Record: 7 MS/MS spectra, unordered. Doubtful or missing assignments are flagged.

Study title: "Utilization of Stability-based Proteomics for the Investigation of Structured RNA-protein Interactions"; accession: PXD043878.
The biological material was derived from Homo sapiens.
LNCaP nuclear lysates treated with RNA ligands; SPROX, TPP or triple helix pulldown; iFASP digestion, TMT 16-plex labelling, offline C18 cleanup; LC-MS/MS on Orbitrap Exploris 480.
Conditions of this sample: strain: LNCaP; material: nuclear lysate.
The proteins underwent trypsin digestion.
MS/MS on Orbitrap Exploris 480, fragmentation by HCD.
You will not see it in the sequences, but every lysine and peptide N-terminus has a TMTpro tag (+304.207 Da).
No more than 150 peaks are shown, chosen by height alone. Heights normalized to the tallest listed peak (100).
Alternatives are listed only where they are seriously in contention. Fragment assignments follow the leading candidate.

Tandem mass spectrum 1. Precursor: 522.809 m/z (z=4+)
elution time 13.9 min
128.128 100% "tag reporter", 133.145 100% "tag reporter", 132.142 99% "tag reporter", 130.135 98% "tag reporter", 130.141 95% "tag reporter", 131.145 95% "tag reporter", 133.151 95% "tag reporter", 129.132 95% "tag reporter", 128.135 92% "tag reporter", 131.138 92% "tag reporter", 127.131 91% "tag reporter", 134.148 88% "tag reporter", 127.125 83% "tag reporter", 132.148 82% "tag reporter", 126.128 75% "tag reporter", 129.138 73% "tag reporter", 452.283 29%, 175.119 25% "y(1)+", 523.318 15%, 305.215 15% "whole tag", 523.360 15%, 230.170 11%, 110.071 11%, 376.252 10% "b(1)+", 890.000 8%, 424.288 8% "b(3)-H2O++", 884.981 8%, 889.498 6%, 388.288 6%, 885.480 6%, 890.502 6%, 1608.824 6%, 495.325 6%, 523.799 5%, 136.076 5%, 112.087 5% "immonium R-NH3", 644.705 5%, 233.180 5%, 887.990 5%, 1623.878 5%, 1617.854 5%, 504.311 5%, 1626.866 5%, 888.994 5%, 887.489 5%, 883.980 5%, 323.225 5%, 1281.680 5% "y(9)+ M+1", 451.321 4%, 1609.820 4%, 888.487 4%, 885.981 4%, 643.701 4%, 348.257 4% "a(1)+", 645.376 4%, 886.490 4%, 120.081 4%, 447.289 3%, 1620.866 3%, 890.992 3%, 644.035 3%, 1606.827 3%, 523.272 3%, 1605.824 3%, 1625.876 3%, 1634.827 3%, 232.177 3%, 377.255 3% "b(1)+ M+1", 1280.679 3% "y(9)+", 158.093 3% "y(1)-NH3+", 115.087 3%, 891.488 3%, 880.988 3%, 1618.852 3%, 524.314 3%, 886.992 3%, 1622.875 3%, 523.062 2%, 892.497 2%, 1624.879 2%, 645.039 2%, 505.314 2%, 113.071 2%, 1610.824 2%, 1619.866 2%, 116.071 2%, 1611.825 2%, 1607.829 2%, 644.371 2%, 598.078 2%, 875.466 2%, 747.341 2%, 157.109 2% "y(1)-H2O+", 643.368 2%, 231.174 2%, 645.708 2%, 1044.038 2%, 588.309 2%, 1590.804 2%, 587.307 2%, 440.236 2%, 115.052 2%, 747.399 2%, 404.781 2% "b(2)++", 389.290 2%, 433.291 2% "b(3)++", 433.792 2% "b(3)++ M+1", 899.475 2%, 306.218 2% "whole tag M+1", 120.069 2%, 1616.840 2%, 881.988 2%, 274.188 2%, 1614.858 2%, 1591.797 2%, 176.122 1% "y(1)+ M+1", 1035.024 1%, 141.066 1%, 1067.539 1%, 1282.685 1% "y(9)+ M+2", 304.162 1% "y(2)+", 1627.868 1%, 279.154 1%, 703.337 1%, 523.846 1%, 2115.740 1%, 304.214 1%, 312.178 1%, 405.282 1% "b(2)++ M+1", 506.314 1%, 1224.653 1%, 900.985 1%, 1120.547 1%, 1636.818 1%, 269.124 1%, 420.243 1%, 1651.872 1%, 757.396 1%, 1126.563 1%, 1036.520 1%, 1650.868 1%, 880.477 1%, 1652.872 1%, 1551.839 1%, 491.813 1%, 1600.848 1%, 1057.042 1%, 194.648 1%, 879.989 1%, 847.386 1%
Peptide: AKGPSESSKER
Confidence: 98%

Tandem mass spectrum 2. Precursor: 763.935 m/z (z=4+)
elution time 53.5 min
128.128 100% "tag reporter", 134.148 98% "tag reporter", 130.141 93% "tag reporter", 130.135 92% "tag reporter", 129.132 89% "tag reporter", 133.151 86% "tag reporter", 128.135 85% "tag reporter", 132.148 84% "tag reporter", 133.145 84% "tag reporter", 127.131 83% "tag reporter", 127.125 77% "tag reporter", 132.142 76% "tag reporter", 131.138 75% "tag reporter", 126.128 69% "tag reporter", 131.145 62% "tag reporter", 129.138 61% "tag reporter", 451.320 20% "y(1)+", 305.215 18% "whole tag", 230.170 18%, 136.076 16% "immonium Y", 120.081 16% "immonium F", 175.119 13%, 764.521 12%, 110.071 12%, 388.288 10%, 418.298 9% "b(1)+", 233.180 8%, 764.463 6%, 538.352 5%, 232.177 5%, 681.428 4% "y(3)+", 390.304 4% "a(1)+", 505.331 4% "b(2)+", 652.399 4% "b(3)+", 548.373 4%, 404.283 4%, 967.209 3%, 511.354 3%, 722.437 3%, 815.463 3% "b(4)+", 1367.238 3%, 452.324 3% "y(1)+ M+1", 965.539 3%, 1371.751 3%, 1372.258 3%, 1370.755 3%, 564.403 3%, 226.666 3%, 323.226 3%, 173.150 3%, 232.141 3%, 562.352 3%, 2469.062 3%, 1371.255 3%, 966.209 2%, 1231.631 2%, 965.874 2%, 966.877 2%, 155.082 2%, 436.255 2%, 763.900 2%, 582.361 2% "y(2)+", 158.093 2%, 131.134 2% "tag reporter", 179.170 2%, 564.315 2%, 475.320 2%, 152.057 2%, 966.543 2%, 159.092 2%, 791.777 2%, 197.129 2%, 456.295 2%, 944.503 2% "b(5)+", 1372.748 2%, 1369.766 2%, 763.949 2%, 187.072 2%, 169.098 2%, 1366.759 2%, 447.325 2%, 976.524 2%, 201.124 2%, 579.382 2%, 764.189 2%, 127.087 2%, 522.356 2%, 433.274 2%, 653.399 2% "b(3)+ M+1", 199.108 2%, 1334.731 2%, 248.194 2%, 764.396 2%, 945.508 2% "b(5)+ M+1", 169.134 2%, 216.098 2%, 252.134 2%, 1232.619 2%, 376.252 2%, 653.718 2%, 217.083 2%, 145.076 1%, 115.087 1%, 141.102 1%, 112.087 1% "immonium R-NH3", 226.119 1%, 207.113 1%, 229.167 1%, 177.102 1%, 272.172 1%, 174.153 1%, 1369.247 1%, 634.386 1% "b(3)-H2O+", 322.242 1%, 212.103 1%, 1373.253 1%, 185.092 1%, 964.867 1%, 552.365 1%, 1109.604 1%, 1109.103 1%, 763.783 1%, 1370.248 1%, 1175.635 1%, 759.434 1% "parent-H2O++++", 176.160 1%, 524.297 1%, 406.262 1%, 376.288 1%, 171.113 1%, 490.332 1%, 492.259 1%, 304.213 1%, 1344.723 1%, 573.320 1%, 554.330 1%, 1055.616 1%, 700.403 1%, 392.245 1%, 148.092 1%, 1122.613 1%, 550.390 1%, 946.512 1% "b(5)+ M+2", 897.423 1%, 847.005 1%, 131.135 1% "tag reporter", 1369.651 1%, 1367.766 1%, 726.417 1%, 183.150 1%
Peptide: LSFYETGEIPRKNLDVMK
Confidence: 99%

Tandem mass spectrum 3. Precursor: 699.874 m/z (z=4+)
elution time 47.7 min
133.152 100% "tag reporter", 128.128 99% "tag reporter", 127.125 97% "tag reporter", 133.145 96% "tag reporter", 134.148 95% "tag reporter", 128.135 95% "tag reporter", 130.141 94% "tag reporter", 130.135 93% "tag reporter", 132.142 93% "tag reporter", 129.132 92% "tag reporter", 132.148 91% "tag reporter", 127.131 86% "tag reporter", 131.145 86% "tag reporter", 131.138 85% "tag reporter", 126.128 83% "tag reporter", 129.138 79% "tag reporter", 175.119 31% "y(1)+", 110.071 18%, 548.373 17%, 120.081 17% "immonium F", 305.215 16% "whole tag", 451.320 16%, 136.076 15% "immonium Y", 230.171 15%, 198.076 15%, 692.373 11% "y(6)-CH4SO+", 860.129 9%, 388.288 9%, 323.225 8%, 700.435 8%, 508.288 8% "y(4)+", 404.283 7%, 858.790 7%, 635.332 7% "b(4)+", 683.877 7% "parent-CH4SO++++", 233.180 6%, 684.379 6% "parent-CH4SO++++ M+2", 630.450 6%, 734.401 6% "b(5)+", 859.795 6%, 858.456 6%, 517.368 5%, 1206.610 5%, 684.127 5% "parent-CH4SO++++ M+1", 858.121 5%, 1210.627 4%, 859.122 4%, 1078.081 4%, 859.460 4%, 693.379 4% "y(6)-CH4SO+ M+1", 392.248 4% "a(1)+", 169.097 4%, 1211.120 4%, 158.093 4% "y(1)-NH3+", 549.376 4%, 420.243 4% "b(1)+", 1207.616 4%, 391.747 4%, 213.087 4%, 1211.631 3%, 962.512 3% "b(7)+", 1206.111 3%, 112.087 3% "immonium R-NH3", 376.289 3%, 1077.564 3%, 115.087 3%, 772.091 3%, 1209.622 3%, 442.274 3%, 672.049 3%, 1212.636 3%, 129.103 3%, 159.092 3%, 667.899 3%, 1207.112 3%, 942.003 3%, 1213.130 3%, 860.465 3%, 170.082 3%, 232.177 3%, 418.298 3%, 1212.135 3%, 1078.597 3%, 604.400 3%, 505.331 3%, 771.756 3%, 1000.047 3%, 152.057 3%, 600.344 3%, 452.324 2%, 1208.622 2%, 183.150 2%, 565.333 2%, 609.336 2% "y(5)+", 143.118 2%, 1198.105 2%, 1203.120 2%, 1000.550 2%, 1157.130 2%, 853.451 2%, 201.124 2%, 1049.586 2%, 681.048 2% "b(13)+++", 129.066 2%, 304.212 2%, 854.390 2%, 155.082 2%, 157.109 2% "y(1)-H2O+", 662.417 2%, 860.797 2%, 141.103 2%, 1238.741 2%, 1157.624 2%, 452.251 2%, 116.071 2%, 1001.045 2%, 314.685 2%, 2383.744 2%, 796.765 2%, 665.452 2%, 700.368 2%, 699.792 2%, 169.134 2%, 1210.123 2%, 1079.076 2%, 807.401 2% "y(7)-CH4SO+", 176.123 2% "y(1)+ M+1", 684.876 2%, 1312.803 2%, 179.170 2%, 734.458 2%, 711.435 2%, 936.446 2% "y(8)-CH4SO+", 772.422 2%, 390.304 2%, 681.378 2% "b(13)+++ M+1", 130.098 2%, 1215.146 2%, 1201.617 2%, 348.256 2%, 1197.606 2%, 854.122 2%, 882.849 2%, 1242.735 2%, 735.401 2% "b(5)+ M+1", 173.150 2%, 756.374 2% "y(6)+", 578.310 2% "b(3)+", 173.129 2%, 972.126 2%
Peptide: DGTGVVEFVRKEDM(+15.99)TYAVR
Confidence: 99%

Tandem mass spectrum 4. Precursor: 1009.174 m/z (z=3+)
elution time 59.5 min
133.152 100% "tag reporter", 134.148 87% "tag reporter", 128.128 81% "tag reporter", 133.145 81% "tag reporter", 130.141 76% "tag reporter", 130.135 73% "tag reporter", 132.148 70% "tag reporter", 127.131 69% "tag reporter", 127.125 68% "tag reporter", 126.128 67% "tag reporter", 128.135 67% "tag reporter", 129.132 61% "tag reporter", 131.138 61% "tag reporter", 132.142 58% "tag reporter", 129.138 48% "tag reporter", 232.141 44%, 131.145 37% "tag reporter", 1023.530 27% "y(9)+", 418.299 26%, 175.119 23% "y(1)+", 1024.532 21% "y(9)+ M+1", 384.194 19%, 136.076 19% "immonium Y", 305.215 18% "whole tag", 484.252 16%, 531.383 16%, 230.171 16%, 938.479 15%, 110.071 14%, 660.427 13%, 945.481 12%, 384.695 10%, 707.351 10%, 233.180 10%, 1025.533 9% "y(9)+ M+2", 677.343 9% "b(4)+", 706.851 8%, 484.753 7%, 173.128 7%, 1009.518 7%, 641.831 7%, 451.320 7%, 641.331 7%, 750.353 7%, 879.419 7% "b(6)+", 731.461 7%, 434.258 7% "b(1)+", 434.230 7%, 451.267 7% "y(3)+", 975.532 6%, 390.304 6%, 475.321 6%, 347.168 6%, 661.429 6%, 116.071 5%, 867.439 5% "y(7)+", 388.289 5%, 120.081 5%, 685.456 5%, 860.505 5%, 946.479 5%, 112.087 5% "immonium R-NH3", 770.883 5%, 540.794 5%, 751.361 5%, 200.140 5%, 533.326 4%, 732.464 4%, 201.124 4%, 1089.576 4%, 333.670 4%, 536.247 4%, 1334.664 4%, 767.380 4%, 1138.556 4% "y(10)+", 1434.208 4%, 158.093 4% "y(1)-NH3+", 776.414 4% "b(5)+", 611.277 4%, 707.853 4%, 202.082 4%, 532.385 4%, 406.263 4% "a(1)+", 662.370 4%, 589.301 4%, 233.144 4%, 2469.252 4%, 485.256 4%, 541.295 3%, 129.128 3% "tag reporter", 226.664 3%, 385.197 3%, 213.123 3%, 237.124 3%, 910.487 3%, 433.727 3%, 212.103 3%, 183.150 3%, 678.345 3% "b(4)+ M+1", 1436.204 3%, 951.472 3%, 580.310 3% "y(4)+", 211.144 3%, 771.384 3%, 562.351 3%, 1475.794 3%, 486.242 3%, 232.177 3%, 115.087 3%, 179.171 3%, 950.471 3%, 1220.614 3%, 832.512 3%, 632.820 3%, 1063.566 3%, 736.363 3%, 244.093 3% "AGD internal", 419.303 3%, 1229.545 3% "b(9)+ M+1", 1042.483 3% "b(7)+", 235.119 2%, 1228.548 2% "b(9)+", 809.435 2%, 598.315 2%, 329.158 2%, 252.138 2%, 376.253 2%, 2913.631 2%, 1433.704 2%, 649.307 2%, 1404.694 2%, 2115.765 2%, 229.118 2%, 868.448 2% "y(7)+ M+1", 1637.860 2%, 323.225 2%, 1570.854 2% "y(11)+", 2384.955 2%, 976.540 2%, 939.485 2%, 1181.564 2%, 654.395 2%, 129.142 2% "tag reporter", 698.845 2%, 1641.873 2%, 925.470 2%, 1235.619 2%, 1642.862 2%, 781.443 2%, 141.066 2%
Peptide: EAGDVCYADVQKDGVGMVEYLR
Confidence: 99%

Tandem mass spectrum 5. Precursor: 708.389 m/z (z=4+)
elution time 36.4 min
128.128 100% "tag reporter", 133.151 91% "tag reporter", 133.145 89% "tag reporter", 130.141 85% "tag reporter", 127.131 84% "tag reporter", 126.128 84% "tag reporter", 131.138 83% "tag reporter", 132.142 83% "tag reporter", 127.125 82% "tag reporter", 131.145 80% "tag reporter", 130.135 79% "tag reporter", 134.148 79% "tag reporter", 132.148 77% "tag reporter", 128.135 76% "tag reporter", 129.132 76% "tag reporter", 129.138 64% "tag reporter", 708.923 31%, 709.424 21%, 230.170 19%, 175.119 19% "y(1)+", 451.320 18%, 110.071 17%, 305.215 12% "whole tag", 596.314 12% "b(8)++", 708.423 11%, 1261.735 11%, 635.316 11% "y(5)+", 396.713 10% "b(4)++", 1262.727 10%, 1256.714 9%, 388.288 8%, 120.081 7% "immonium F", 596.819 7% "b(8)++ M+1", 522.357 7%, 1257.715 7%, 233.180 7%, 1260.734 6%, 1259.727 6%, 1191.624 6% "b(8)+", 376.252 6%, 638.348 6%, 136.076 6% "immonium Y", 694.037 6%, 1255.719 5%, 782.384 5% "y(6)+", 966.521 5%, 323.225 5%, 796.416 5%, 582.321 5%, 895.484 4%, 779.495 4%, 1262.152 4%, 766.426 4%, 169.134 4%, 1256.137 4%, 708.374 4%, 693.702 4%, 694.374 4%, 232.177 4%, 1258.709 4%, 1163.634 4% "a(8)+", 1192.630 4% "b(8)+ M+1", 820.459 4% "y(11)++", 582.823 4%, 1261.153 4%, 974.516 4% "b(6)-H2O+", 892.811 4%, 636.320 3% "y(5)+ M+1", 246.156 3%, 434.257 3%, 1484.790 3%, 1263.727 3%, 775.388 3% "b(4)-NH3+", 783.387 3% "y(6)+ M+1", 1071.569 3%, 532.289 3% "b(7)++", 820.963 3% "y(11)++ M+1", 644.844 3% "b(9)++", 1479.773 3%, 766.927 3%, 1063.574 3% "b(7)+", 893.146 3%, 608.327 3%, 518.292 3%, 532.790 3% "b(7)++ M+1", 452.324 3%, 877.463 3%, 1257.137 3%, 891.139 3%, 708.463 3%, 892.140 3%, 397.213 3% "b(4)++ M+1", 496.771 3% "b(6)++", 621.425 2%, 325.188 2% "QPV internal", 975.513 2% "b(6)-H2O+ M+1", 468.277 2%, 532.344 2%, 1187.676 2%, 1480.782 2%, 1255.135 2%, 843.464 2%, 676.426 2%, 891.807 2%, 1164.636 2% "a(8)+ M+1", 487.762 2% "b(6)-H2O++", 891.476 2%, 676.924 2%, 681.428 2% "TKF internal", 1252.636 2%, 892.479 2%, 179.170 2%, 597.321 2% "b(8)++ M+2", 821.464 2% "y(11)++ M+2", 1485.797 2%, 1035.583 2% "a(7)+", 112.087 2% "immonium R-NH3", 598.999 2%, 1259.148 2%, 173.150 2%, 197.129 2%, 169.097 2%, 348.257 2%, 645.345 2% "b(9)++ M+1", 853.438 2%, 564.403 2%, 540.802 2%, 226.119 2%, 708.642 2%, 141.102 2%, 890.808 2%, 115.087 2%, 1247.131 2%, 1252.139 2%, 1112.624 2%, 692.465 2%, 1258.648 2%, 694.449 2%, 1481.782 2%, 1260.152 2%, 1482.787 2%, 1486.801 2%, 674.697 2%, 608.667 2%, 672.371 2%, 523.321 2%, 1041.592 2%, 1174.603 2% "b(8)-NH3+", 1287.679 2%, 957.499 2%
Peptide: SREDLSAQPVQTKFPAYER
Confidence: 99%

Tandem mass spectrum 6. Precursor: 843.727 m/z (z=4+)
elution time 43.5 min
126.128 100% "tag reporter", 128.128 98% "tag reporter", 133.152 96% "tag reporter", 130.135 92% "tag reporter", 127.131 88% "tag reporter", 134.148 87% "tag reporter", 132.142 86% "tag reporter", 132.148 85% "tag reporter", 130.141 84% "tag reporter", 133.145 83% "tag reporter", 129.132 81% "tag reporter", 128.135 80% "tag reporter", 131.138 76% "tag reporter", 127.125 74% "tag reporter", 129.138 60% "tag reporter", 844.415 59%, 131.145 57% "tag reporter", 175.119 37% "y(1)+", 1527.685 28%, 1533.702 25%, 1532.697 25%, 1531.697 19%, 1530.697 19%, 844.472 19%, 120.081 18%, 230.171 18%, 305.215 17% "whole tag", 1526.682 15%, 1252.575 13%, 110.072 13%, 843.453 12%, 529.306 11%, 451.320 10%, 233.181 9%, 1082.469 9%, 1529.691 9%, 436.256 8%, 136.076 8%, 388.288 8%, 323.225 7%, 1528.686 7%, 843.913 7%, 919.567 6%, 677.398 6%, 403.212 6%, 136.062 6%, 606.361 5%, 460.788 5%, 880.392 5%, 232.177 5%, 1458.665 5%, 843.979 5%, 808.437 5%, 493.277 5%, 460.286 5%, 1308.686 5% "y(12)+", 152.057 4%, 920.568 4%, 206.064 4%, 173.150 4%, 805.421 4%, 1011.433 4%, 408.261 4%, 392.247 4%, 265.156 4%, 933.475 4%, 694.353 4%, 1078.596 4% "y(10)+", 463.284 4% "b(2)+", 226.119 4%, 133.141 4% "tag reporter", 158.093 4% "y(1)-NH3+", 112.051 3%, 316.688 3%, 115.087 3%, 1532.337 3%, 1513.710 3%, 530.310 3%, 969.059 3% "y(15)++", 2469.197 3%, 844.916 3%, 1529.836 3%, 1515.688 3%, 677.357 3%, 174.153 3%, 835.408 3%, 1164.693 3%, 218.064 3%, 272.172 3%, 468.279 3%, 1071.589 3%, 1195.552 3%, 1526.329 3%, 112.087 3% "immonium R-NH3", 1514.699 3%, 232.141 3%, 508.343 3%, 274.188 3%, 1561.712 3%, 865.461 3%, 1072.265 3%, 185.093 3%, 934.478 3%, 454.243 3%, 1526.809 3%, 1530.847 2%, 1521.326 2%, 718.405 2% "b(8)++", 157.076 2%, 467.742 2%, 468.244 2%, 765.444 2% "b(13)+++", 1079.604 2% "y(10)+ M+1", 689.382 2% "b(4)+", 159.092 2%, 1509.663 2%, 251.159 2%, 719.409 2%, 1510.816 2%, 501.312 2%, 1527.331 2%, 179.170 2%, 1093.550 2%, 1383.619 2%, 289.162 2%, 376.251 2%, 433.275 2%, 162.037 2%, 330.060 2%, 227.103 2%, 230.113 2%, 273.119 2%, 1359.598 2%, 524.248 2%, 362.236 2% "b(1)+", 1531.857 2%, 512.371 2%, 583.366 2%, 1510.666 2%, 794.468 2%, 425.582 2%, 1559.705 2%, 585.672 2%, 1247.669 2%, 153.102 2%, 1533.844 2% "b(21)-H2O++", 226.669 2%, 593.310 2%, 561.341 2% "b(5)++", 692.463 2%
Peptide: GTPEKANEPVKTETMTVSSLAIR
Confidence: 90%

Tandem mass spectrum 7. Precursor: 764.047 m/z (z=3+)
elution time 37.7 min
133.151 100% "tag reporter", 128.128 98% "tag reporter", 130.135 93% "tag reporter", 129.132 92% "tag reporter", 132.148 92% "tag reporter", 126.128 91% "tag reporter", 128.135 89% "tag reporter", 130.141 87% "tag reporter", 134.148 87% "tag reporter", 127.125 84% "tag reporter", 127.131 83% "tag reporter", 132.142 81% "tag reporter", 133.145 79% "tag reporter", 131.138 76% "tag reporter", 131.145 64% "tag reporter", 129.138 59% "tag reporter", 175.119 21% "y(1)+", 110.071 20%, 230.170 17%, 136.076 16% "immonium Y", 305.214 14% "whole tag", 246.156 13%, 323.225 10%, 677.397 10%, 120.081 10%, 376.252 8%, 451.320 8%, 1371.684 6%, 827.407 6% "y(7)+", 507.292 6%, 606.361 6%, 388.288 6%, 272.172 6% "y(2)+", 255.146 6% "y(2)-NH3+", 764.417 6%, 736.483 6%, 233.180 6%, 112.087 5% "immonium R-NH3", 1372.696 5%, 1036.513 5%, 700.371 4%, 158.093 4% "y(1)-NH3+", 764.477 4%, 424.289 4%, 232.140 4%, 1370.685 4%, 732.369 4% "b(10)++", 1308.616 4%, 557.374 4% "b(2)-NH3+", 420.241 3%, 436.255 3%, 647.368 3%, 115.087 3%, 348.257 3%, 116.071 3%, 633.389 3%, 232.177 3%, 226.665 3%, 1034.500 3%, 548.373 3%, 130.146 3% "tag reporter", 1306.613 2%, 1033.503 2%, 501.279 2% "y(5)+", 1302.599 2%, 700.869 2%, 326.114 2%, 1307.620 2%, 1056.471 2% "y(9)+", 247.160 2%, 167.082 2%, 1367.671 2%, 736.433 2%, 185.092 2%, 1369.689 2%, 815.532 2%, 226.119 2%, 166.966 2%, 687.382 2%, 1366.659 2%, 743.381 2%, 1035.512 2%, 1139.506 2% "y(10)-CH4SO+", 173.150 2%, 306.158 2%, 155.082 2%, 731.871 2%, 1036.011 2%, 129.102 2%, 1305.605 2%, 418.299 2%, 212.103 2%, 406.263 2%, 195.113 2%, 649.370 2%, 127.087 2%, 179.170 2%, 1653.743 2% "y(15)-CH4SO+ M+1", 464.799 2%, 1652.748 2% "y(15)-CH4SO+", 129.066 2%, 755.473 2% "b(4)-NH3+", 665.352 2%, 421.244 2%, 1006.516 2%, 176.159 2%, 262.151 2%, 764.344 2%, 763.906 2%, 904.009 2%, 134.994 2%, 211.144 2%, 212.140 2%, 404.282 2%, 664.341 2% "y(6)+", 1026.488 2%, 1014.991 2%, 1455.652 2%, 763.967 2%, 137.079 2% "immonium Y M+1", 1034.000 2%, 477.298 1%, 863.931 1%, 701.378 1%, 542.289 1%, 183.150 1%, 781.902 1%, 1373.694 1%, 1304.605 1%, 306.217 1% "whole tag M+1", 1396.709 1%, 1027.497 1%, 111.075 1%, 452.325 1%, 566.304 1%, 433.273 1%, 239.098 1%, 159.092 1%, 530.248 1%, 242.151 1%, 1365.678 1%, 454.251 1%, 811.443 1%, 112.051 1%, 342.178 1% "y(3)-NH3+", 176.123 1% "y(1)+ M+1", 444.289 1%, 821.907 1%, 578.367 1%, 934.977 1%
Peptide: RLPTPSMM(+15.99)NDYYAASPR
Confidence: 45%
Other candidates: RLPTPSM(+15.99)MNDYYAASPR (prob. 40%)